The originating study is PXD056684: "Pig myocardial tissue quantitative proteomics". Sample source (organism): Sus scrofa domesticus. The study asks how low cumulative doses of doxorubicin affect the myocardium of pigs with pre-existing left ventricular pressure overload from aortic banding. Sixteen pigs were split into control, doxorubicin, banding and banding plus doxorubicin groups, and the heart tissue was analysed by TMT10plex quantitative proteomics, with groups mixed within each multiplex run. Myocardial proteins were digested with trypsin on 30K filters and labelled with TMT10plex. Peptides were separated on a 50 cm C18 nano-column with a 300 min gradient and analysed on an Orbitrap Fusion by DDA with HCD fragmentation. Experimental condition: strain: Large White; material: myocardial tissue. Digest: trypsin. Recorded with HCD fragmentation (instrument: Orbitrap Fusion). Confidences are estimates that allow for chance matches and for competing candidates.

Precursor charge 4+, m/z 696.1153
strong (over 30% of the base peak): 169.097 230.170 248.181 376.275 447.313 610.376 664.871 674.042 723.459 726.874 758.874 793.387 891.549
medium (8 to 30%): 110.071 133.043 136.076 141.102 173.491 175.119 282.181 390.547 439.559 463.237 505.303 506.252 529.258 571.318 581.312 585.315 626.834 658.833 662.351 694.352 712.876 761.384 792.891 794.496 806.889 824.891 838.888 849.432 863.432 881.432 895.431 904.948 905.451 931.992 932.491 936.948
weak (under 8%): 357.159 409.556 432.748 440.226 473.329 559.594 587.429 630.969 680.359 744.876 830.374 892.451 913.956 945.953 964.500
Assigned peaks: [(376.275, "y1"), (447.313, "y2"), (610.376, "y3"), (723.459, "y4"), (794.496, "y5"), (891.549, "y6"), (587.429, "b1"), (505.303, "b4++"), (585.315, "b5++"), (390.547, "b5+++"), (658.833, "b6++"), (439.559, "b6+++"), (694.352, "b7++"), (463.237, "b7+++"), (758.874, "b8++"), (506.252, "b8+++"), (838.888, "b9++"), (559.594, "b9+++"), (895.431, "b10++"), (945.953, "b11++"), (630.969, "b11+++"), (830.374, "b9-NH3++"), (936.948, "b11-H2O++"), (141.102, "int. PA-CO"), (169.097, "int. PA"), (282.181, "int. PAI"), (110.071, "H immonium"), (133.043, "C(cam) immonium"), (136.076, "Y immonium"), (230.170, "tag ion")]
Peptide call: (+229.16)-K(+229.16)H(+57.02)NNC(+57.02)M(+15.99)AEC(+57.02)LTPAIYAK(+229.16)
Conf.: likely